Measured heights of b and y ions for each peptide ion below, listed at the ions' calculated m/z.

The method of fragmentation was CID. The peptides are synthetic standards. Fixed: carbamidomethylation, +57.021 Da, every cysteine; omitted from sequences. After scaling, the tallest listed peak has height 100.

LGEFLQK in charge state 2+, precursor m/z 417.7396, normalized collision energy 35
147.1128 11 y1 / 171.1128 31 b2 / 275.1714 9 y2 / 300.1554 16 b3 /
332.6869 1 y5 2+ / 388.2554 14 y3 / 447.2238 9 b4 / 535.3239 40 y4 /
560.3079 8 b5 / 664.3665 76 y5 / 688.3665 16 b6 / 721.3879 100 y6

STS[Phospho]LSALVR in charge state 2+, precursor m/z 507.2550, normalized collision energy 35
175.1190 10 y1 / 189.0870 16 b2 / 274.1874 18 y2 / 356.0854 5 b3 /
387.2714 14 y3 / 413.2151 6 y7 2+ / 458.3085 100 y4 / 463.7390 6 y8 2+ /
545.3406 64 y5 / 556.2014 6 b5 / 658.4246 12 y6 / 740.3226 3 b7 /
825.4230 33 y7 / 839.3911 2 b8

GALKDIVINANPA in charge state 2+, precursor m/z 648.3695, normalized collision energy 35
187.1077 16 y2 / 242.1499 16 b3 / 299.6816 12 b6 2+ / 301.1506 14 y3 /
370.2449 42 b4 / 372.1878 5 y4 / 405.7578 3 b8 2+ / 462.7793 6 b9 2+ /
485.2718 10 b5 / 486.2307 40 y5 / 498.2979 8 b10 2+ / 527.7982 4 y10 2+ /
555.3193 17 b11 2+ / 584.3402 19 y11 2+ / 598.3559 34 b6 / 599.3148 55 y6 /
603.8457 39 b12 2+ / 619.8588 40 y12 2+ / 697.4243 47 b7 / 698.3832 31 y7 /
810.5084 100 b8 / 811.4672 40 y8 / 924.5513 18 b9 / 926.4942 6 y9 /
995.5884 21 b10 / 1054.5891 30 y10 / 1109.6313 100 b11

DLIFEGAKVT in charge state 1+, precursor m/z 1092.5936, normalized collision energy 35
475.2875 3 y5 / 604.3301 2 y6 / 618.3134 3 b5 / 675.3348 2 b6 /
746.3719 18 b7 / 751.3985 5 y7 / 864.4825 2 y8 / 874.4669 8 b8 /
973.5353 100 b9 / 977.5666 5 y9

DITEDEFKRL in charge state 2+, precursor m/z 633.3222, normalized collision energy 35
229.1183 6 b2 / 288.2030 10 y2 / 330.1660 5 b3 / 346.7081 2 y5 2+ /
404.2216 7 y6 2+ / 416.2980 6 y3 / 459.2086 5 b4 / 468.7429 5 y7 2+ /
519.2667 100 y8 2+ / 563.3664 14 y4 / 567.7749 30 b9 2+ / 574.2355 4 b5 /
575.8088 43 y9 2+ / 692.4090 25 y5 / 703.2781 3 b6 / 807.4359 33 y6 /
850.3465 2 b7 / 936.4785 19 y7 / 1037.5262 34 y8

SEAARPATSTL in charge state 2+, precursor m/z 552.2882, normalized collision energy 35
217.0819 29 b2 / 233.1496 21 y2 / 288.1190 17 b3 / 320.1816 14 y3 /
359.1561 10 b4 / 392.7010 7 b8 2+ / 421.2293 10 y4 / 436.2170 7 b9 2+ /
444.2509 7 y9 2+ / 486.7409 100 b10 2+ / 515.2573 93 b5 / 589.3192 79 y6 /
683.3471 24 b7 / 745.4203 19 y7 / 784.3948 52 b8 / 816.4574 19 y8 /
871.4268 36 b9 / 887.4945 57 y9 / 972.4745 14 b10

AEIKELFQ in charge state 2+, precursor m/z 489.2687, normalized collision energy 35
147.0764 18 y1 / 201.0870 44 b2 / 286.1579 3 b5 2+ / 294.1448 63 y2 /
314.1711 12 b3 / 389.2289 6 y6 2+ / 407.2289 4 y3 / 416.2342 3 b7 2+ /
442.2660 3 b4 / 453.7502 4 y7 2+ / 536.2715 5 y4 / 571.3086 3 b5 /
664.3665 47 y5 / 684.3926 68 b6 / 777.4505 100 y6 / 831.4611 81 b7

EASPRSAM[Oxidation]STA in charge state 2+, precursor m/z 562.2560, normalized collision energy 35
191.1026 11 y2 / 201.0870 7 b2 / 278.1347 19 y3 / 288.1190 11 b3 /
418.7002 63 y8 2+ / 423.6924 7 b8 2+ / 425.1701 15 y4 / 462.2162 63 y9 2+ /
467.2084 11 b9 2+ / 496.2072 7 y5 / 497.7347 4 y10 2+ / 517.7322 100 b10 2+ /
541.2729 11 b5 / 583.2392 15 y6 / 628.3049 4 b6 / 699.3420 11 b7 /
836.3931 67 y8 / 846.3774 37 b8 / 923.4251 37 y9 / 933.4095 19 b9

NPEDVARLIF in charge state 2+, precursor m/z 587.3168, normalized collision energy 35
212.1030 1 b2 / 279.1703 6 y2 / 341.1456 2 b3 / 392.2544 15 y3 /
448.2352 81 b8 2+ / 456.1725 4 b4 / 481.7689 3 y8 2+ / 504.7773 100 b9 2+ /
530.2953 14 y9 2+ / 548.3555 5 y4 / 555.2409 5 b5 / 619.3926 8 y5 /
626.2780 3 b6 / 718.4610 4 y6 / 782.3792 10 b7 / 833.4880 6 y7 /
895.4632 58 b8 / 962.5306 2 y8 / 1008.5472 16 b9

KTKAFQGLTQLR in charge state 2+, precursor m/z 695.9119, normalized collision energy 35
230.1499 5 b2 / 288.2030 6 y2 / 352.7081 3 b6 2+ / 358.2449 5 b3 /
416.2616 5 y3 / 429.2820 3 b4 / 488.2847 2 b9 2+ / 517.3093 10 y4 /
552.3140 1 b10 2+ / 576.3504 9 b5 / 581.3406 53 y10 2+ / 608.8561 3 b11 2+ /
630.3933 10 y5 / 631.8644 50 y11 2+ / 687.4148 100 y6 / 704.4090 9 b6 /
761.4304 5 b7 / 815.4734 23 y7 / 874.5145 8 b8 / 962.5418 49 y8 /
975.5622 2 b9 / 1033.5789 43 y9 / 1103.6207 3 b10 / 1161.6738 6 y10 /
1216.7048 6 b11 / 1262.7216 15 y11

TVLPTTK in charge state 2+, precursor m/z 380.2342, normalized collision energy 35
201.1234 37 b2 / 280.1761 1 y5 2+ / 314.2074 6 b3 / 446.2609 14 y4 /
559.3450 100 y5

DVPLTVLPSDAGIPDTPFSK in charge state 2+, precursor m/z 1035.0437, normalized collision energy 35
312.1554 1 b3 / 478.2660 7 y4 / 526.2871 2 b5 / 579.3137 9 y5 /
625.3555 6 b6 / 666.3275 1 y13 2+ / 722.8696 2 y14 2+ / 738.4396 21 b7 /
791.3934 100 y7 / 835.4924 1 b8 / 904.4775 3 y8 / 922.5244 2 b9 /
927.9960 68 y18 2+ / 961.4989 7 y9 / 977.5302 1 y19 2+ / 1108.5885 5 b11 /
1147.5630 2 y11 / 1165.6100 2 b12 / 1234.5950 3 y12 / 1278.6940 58 b13 /
1331.6478 89 y13 / 1444.7318 33 y14 / 1543.8003 3 y15 / 1591.8214 5 b16 /
1644.8479 3 y16